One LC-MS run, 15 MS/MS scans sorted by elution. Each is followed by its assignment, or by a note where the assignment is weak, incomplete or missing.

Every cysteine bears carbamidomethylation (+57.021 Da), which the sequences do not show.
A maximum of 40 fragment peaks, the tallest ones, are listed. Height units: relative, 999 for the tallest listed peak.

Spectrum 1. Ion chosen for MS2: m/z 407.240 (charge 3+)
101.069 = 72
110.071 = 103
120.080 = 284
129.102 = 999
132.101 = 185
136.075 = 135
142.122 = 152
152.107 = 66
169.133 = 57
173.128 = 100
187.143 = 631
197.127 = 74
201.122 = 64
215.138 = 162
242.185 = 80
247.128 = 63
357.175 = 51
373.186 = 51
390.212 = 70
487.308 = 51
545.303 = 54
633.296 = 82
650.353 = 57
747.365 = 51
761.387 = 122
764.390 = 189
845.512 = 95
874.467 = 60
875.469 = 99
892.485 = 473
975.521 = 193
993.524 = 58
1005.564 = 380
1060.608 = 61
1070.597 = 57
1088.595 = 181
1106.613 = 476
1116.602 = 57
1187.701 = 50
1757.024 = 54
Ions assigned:
mz,ion
132.101,y1
247.128,y2
650.353,y5
764.390,y6
892.485,y7
1005.564,y8
1106.613,y9
215.138,b2
845.512,b7
1088.595,b9
357.175,y3-H2O
747.365,y6-NH3
874.467,y7-H2O
875.469,y7-NH3
545.303,y9-NH3++
197.127,b2-H2O
1070.597,b9-H2O
187.143,a2
1060.608,a9
242.185,internal LK
390.212,internal KNF
101.069,imm Q
120.080,imm F
Top candidate: LTLKNFKQDL
Match probability: 99%
Monoisotopic mass: 1218.6972 Da

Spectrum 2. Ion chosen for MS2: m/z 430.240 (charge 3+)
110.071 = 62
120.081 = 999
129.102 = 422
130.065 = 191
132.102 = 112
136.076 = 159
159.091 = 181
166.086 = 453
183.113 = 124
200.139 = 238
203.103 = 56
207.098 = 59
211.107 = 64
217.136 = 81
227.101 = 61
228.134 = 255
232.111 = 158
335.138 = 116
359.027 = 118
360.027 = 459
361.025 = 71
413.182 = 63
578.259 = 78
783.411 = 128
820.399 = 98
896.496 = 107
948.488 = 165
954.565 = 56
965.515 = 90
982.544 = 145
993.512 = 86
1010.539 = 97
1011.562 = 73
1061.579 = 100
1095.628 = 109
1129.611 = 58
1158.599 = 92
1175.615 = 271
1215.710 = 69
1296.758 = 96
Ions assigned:
mz,ion
166.086,y1
578.259,y4
820.399,y6
948.488,y7
1061.579,y8
1175.615,y9
228.134,b2
1158.599,y9-NH3
211.107,b2-NH3
200.139,a2
227.101,internal PE
413.182,internal PEW
120.081,imm F
159.091,imm W
Top candidate: INLKNKPEWF
Match probability: 99%
Monoisotopic mass: 1287.6976 Da

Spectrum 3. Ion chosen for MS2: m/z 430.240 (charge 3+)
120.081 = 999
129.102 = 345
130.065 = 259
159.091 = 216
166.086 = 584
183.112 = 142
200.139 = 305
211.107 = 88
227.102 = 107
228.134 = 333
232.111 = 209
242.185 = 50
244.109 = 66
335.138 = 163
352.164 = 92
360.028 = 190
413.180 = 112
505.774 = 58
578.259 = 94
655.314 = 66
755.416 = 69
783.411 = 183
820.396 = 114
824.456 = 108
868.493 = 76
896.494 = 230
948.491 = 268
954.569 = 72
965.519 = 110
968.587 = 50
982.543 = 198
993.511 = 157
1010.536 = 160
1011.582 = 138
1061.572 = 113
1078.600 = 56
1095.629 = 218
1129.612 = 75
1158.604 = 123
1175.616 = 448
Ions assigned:
mz,ion
166.086,y1
352.164,y2
578.259,y4
820.396,y6
948.491,y7
1061.572,y8
1175.616,y9
228.134,b2
211.107,b2-NH3
200.139,a2
227.102,internal PE
242.185,internal LK
413.180,internal PEW
120.081,imm F
159.091,imm W
Top candidate: INLKNKPEWF
Match probability: 99%
Monoisotopic mass: 1287.6976 Da

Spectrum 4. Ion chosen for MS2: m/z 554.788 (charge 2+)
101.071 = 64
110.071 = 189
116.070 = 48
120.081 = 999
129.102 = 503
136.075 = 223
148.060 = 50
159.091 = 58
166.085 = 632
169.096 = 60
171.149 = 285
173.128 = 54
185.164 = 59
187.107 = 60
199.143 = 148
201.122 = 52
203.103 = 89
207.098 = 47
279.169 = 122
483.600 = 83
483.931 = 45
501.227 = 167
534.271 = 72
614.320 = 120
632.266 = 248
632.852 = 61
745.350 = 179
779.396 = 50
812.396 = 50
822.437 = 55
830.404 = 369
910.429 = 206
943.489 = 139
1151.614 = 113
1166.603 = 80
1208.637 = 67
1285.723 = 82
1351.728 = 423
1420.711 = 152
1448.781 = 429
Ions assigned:
mz,ion
166.085,y1
279.169,y2
779.396,y7
910.429,y8
199.143,b2
830.404,b8
943.489,b9
812.396,b8-H2O
171.149,a2
120.081,imm F
Top candidate: VVMKEDGALF
Match probability: 85%
Monoisotopic mass: 1107.5634 Da

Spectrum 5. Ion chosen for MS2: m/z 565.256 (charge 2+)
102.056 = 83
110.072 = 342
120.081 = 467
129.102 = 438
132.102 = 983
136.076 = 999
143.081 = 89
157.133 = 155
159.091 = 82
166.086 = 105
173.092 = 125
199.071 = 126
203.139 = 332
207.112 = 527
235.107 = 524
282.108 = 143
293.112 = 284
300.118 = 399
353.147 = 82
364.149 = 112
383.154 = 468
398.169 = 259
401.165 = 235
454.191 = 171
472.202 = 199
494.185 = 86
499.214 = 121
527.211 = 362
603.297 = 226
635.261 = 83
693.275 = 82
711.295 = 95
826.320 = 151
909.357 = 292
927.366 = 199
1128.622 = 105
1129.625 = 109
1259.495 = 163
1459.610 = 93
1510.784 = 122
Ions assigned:
mz,ion
132.102,y1
203.139,y2
603.297,y6
235.107,b2
398.169,b3
527.211,b4
711.295,b6
826.320,b7
927.366,b8
909.357,b8-H2O
207.112,a2
499.214,a4
173.092,internal TA
282.108,internal PSD-H2O
293.112,internal YE
300.118,internal PSD
364.149,internal AYE
401.165,internal PSDT
472.202,internal PSDTA
102.056,imm E
136.076,imm Y
Top candidate: YAYEPSDTAL
Match probability: 98%
Monoisotopic mass: 1128.4975 Da

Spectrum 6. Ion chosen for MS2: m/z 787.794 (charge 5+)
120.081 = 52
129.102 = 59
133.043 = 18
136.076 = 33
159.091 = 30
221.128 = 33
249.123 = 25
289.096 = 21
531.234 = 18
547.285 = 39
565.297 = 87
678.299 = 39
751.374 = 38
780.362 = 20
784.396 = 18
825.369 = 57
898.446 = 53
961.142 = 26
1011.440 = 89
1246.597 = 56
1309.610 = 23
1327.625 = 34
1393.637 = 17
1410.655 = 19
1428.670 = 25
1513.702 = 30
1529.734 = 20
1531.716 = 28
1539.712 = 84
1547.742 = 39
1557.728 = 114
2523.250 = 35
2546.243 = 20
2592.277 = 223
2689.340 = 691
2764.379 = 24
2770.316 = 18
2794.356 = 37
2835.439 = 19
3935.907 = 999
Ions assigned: no assignments
Top candidate: not identified

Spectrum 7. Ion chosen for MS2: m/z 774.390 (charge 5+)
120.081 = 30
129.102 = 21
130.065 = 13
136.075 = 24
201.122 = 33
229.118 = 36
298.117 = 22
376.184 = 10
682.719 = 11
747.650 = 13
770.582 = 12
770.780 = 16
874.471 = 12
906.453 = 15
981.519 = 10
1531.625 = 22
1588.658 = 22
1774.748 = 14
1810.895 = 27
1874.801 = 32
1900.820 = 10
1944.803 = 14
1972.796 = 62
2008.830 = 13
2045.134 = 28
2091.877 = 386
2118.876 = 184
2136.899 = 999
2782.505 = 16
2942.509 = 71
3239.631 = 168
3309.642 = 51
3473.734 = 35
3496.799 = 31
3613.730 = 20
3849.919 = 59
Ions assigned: no assignments
Top candidate: unassigned

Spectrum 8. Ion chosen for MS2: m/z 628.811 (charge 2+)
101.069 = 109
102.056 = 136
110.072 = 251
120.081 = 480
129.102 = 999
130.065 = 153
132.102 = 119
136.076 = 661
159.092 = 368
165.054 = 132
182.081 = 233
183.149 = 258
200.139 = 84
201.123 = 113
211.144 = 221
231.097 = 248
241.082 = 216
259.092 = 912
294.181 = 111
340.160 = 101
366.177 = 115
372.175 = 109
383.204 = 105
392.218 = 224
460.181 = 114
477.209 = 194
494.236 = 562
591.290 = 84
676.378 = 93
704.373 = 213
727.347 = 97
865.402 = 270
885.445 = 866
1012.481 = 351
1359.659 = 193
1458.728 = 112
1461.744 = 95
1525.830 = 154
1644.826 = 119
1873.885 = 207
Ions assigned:
mz,ion
182.081,y1
392.218,y3
885.445,y8
259.092,b2
372.175,b3
865.402,b8
241.082,b2-H2O
102.056,a1
231.097,a2
340.160,internal PNQ
366.177,internal PGPN
494.236,internal PGPNQ
591.290,internal PGPNQP
101.069,imm Q
136.076,imm Y
Top candidate: EEIPGPNQPLY
Match probability: 85%
Monoisotopic mass: 1255.6085 Da

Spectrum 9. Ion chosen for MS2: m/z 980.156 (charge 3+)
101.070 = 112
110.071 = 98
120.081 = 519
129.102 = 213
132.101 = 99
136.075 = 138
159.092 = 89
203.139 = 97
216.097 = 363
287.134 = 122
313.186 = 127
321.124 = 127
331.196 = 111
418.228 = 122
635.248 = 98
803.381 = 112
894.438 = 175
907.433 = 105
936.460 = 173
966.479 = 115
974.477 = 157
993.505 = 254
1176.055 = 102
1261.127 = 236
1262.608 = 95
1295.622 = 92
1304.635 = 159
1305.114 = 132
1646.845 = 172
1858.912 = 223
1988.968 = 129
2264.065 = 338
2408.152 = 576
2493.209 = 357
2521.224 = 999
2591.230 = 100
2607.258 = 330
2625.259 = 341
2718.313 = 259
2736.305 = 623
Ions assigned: no assignments
Top candidate: no reliable match

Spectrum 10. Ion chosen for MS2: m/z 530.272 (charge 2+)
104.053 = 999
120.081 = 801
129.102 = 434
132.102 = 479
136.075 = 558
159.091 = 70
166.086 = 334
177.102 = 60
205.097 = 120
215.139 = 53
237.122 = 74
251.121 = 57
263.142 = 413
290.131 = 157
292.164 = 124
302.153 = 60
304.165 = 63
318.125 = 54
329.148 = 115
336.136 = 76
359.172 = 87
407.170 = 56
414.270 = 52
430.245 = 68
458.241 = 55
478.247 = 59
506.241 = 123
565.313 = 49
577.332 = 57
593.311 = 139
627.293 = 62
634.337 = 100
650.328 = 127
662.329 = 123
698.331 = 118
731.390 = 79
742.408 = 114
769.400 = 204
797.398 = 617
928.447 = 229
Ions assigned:
mz,ion
132.102,y1
263.142,y2
292.164,b2
593.311,b5
650.328,b6
797.398,b7
928.447,b8
565.313,a5
769.400,a7
177.102,internal GF-CO
205.097,internal GF
302.153,internal MAV
304.165,internal VGF
336.136,internal GFM
359.172,internal MAVG
430.245,internal KMAV
104.053,imm M
120.081,imm F
136.075,imm Y
Top candidate: YKMAVGFML
Match probability: 90%
Monoisotopic mass: 1058.5293 Da

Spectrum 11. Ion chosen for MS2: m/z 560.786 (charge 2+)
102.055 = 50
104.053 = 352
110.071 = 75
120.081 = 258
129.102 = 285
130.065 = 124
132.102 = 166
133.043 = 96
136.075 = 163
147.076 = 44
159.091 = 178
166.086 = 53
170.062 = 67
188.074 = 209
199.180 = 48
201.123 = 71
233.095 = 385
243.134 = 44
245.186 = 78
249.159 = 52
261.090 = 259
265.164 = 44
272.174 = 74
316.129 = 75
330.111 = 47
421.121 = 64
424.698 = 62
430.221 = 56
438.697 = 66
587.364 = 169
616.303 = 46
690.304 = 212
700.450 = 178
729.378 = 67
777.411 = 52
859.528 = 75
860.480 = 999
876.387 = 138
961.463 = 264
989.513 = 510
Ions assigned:
mz,ion
132.102,y1
245.186,y2
587.364,y4
700.450,y5
860.480,y6
989.513,y7
261.090,b2
421.121,b3
690.304,b5
876.387,b6
438.697,b6++
233.095,a2
430.221,internal CIR
616.303,internal CIRW
102.055,imm E
104.053,imm M
133.043,imm C(cam)
159.091,imm W
Top candidate: MECIRWLL
Match probability: 98%
Monoisotopic mass: 1119.5569 Da

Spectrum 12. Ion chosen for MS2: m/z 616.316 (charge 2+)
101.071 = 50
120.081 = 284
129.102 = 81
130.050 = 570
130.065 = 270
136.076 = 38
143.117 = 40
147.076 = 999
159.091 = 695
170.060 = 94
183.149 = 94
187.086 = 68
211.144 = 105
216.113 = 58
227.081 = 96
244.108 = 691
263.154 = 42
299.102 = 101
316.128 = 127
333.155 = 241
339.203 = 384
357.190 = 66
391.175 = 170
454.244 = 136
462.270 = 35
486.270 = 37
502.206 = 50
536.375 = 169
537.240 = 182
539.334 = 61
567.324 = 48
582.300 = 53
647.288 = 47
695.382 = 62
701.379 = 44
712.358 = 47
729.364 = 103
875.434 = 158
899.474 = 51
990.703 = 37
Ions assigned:
mz,ion
147.076,y1
333.155,y2
537.240,y4
875.434,y7
244.108,b2
357.190,b3
454.244,b4
567.324,b5
695.382,b6
899.474,b8
130.050,y1-NH3
316.128,y2-NH3
216.113,a2
539.334,a5
183.149,internal LP-CO
211.144,internal LP
339.203,internal PLQ
391.175,internal FGW
486.270,internal PLQF
729.364,internal PLQFGW
101.071,imm Q
120.081,imm F
159.091,imm W
Top candidate: WGLPLQFGWQ
Match probability: 98%
Monoisotopic mass: 1230.6186 Da

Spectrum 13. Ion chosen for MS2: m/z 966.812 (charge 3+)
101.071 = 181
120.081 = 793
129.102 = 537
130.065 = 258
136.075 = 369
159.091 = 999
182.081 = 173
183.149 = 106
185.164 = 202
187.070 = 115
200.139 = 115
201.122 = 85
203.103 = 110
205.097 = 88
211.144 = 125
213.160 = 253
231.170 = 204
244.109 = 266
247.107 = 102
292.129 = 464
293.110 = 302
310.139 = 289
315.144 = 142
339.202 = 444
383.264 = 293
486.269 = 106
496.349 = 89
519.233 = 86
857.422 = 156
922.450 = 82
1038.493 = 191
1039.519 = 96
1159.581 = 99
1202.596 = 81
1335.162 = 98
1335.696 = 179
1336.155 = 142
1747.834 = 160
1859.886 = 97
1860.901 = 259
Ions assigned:
mz,ion
182.081,y1
310.139,y2
1038.493,y8
1747.834,b15
1860.901,b16
292.129,y2-H2O
293.110,y2-NH3
922.450,b16-NH3++
183.149,internal LP-CO
200.139,internal AK
205.097,internal FG
211.144,internal LP
244.109,internal WG
315.144,internal WQ
339.202,internal PLQ
486.269,internal PLQF
519.233,internal QFGW
101.071,imm Q
120.081,imm F
136.075,imm Y
159.091,imm W
Top candidate: FAKYGPENEQNLLWGLPLQFGWQY
Match probability: 60%

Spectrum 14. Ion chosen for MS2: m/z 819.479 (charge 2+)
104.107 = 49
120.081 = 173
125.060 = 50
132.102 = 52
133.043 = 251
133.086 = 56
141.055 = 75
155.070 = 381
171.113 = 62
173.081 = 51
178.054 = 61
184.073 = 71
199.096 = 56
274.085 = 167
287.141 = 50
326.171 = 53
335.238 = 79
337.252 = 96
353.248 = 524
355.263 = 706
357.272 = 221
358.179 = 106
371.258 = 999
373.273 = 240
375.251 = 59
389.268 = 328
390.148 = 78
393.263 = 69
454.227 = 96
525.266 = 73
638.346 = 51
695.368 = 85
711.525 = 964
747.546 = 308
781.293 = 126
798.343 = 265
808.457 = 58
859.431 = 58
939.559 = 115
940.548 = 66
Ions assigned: no assignments
Top candidate: none found

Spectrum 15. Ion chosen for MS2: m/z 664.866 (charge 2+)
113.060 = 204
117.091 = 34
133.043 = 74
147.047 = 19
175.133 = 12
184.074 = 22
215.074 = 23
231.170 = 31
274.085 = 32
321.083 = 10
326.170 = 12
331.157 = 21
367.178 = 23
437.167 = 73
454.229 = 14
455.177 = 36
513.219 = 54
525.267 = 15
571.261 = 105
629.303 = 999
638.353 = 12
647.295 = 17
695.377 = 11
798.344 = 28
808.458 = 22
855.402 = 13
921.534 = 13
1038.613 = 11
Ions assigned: no assignments
Top candidate: unassigned

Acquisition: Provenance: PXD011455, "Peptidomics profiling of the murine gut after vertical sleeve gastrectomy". Species sampled: Mus musculus. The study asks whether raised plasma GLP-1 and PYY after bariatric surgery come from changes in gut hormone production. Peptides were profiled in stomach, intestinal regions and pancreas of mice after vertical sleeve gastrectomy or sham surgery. Sample conditions: extract: 80% acetonitrile supernatant, HLB solid phase extraction, reduced and alkylated peptides. Measurement was carried out with no protease digestion. Run on Q Exactive.